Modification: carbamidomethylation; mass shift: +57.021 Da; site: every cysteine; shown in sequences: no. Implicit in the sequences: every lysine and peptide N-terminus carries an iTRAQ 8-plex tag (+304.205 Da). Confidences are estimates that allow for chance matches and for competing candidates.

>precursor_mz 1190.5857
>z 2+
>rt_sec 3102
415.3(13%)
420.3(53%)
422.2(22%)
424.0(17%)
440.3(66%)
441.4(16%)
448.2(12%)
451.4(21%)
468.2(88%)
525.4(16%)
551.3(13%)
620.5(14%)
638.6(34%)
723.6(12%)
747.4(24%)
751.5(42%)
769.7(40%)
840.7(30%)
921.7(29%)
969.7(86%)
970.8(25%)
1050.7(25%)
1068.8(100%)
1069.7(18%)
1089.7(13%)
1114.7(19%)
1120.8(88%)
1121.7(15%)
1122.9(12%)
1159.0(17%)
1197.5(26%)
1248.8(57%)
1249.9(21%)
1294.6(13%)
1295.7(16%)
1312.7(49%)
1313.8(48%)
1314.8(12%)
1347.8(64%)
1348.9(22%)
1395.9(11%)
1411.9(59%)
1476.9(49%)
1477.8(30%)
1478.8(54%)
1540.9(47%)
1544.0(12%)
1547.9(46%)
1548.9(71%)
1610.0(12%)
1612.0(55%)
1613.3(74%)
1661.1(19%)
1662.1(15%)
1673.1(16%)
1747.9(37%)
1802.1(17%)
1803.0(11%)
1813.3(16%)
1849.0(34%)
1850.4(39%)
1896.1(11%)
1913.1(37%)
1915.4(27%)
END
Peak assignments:
y3: 451.4
y10: 1312.7
y11: 1411.9
y12: 1540.9
y13: 1612.0
y16: 1913.1
b1: 468.2
b4: 769.7
b5: 840.7
b6: 969.7
b7: 1068.8
b10: 1395.9
y10-NH3: 1295.7
y16-NH3: 1896.1
b2-H2O: 551.3
b3-H2O: 638.6
b4-H2O: 751.5
b7-H2O: 1050.7
a1: 440.3
b6 13C: 970.8
b7 13C: 1069.7
y10 13C: 1313.8
Proposed peptides:
1) YTSIAEVQAQM(+15.99)EEEYLR [0.90]
Mods: oxidation on M11
Elemental formula: C96[13C]7H162N25[15N]O36S
Calculated monoisotopic mass: 2379.1571 Da
Error: -0.1 ppm
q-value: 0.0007
Source protein: Striatin-interacting protein 1 (Strip1, G3V8E2)
Position in protein: 530-546
Observed mass: 2379.157 Da

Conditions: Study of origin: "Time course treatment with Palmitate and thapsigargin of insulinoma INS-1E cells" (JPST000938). Taxonomy: Rattus rattus. Conditions of this sample: material: INS-1E insulinoma cells; strain: INS-1E. Digestion: trypsin. The measurements used LTQ Orbitrap Velos as the mass spectrometer and CID for fragmentation. Fragments were measured at unit resolution, so match them within 0.5 m/z.